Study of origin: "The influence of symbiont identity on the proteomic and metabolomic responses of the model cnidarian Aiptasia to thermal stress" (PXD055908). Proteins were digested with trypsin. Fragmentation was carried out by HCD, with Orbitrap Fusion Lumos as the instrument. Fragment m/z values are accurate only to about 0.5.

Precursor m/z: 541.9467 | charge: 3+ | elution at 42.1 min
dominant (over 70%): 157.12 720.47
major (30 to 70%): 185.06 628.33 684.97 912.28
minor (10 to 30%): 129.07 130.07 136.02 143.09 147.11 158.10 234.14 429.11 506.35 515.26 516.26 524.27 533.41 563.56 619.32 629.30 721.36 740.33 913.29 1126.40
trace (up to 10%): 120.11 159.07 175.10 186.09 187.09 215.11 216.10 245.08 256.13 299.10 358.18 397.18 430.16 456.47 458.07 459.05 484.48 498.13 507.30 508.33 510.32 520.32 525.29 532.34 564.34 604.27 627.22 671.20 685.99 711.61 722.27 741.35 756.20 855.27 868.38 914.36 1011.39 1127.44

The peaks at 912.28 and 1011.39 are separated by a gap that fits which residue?
The residue mass of valine (V) is 99.07, which matches the gap of 99.11.

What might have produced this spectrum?
#1 AIALEDVGDKNTYSK, confident

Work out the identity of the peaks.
{"y1-H2O": 129.07, "immonium Y": 136.02, "y1": 147.11, "a2": 157.12, "b2": 185.06, "y2": 234.14, "b3": 256.13, "y3": 397.18, "y4 or b5": 498.13, "y9^2+": 506.35, "y10^2+ or b11^2+": 563.56, "y11-H2O^2+": 619.32, "y11^2+": 628.33, "y12^2+": 684.97, "y13^2+": 720.47, "y6": 740.33, "y6 13C": 741.35, "y7": 855.27, "y8": 912.28, "y8 13C": 913.29, "y9": 1011.39, "y10 or b11": 1126.40}

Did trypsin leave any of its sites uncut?
1, after K10.

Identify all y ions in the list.
y1, y2, y3, y6, y7, y8, y9, y11, y12 and y13.